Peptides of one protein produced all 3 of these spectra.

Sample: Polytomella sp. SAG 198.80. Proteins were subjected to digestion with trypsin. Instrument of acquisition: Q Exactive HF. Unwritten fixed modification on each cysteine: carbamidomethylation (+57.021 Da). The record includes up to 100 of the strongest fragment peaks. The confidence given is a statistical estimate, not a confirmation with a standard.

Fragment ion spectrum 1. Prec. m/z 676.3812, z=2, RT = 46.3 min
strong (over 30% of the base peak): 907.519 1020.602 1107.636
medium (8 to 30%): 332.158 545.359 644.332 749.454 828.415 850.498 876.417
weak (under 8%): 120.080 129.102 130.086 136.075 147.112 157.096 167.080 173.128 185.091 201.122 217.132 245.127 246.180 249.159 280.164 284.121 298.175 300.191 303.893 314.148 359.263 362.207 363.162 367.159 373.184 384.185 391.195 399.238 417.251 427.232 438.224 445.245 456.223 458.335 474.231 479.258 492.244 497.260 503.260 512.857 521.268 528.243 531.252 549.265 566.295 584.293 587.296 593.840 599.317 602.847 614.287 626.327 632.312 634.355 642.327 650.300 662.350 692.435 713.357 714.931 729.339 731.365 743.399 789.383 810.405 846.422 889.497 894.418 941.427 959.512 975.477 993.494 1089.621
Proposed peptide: FPSIGTGFSVIVK
Confidence: confident, 99%
Runners-up: none in contention
Ions assigned:
m/z 907.519: y9
m/z 1107.636: y11
m/z 1020.602: y10
m/z 749.454: y7
m/z 850.498: y8
m/z 876.417: b9-H2O
m/z 332.158: b3
m/z 545.359: y5
m/z 314.148: b3-H2O
m/z 245.127: b2
m/z 602.847: y12^2
m/z 359.263: y3
m/z 217.132: a2
m/z 185.091: int PS
m/z 1089.621: y11-H2O
m/z 246.180: y2
m/z 120.080: Imm-F
m/z 993.494: b10
m/z 692.435: y6
m/z 147.112: y1
m/z 458.335: y4
m/z 173.128: int SI-CO
m/z 427.232: b4-H2O
m/z 280.164: int PSI-H2O
m/z 789.383: b8-H2O
m/z 593.840: y12-H2O^2
m/z 129.102: y1-H2O
m/z 391.195: int GFSV
m/z 130.086: y1-NH3
m/z 445.245: b4
m/z 167.080: int PS-H2O
m/z 157.096: int PS-CO
m/z 298.175: int PSI
m/z 201.122: int SI
m/z 363.162: int GTGF
m/z 300.191: int SVI

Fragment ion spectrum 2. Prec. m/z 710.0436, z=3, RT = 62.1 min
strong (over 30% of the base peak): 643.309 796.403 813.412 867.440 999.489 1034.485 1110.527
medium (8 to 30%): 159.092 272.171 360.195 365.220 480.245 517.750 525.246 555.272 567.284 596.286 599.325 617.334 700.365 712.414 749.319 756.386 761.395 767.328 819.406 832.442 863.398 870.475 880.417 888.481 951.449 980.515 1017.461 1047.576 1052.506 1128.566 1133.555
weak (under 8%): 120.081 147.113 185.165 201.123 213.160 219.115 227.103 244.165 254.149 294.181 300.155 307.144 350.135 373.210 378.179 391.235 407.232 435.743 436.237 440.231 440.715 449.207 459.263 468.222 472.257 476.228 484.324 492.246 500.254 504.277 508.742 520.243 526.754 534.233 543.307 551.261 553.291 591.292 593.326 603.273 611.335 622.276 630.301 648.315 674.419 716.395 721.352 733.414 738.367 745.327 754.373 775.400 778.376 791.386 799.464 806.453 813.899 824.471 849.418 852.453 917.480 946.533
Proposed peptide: IVM[Oxidation]VGTLTGLQWGIYDAFK
Confidence: confident, 99%
Runners-up: none in contention
Ions assigned:
m/z 813.412: y7
m/z 999.489: y8
m/z 1110.527: y9-NH3
m/z 643.309: y5
m/z 870.475: b9-H2O
m/z 756.386: y6
m/z 480.245: y4
m/z 712.414: b7-H2O
m/z 360.195: b3
m/z 365.220: y3
m/z 888.481: b9
m/z 617.334: b6
m/z 555.272: y9-H2O^2
m/z 599.325: b6-H2O
m/z 159.092: Imm-W
m/z 294.181: y2
m/z 500.254: y8^2
m/z 120.081: Imm-F
m/z 373.210: int GTLT
m/z 185.165: a2
m/z 350.135: int YDA
m/z 213.160: b2
m/z 147.113: y1
m/z 219.115: int AF
m/z 459.263: b4

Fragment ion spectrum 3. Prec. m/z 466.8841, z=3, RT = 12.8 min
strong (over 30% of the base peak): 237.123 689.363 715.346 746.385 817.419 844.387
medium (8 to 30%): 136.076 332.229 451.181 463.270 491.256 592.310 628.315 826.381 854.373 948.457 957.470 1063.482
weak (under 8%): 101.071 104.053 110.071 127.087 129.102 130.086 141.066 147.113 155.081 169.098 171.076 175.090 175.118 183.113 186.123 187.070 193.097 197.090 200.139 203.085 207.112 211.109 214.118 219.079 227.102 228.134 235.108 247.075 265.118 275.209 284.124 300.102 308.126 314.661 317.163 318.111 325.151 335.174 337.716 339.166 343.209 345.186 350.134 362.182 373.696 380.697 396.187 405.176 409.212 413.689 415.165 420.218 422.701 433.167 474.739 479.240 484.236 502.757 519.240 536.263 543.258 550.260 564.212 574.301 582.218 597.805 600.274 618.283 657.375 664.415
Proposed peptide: TYADMAGPEMGKK
Confidence: confident, 99%
Runners-up: none in contention
Ions assigned:
m/z 746.385: y7
m/z 817.419: y8
m/z 237.123: a2
m/z 689.363: y6
m/z 1063.482: y10
m/z 948.457: y9
m/z 463.270: y4
m/z 451.181: b4
m/z 136.076: Imm-Y
m/z 592.310: y5
m/z 332.229: y3
m/z 574.301: y5-H2O
m/z 129.102: y1-H2O
m/z 265.118: b2
m/z 345.186: y6^2
m/z 318.111: int ADM
m/z 543.258: int PEMGK
m/z 373.696: y7^2
m/z 186.123: int GK
m/z 350.134: int YAD
m/z 284.124: int GPE
m/z 409.212: y8^2
m/z 104.053: Imm-M
m/z 582.218: b5
m/z 219.079: int DM-CO
m/z 564.212: b5-H2O
m/z 415.165: int GPEM
m/z 227.102: int PE
m/z 247.075: int DM
m/z 207.112: int YA-CO
m/z 147.113: y1
m/z 187.070: int AD
m/z 317.163: int MGK
m/z 474.739: y9^2
m/z 433.167: b4-H2O
m/z 235.108: int YA
m/z 275.209: y2
m/z 130.086: y1-NH3
m/z 155.081: int GP
m/z 127.087: int GP-CO
m/z 175.090: int MA-CO
m/z 203.085: int MA

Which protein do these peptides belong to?
Mitochondrial phosphate carrier protein (PPAR00522_LOCUS16904, A0A7S0V9K2, Polytomella parva).

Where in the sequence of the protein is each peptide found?
FPSIGTGFSVIVK (86-98), TYADMAGPEMGKK (133-145), IVMVGTLTGLQWGIYDAFK (306-324).

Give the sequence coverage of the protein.
Coverage = 45/340 residues = 13%.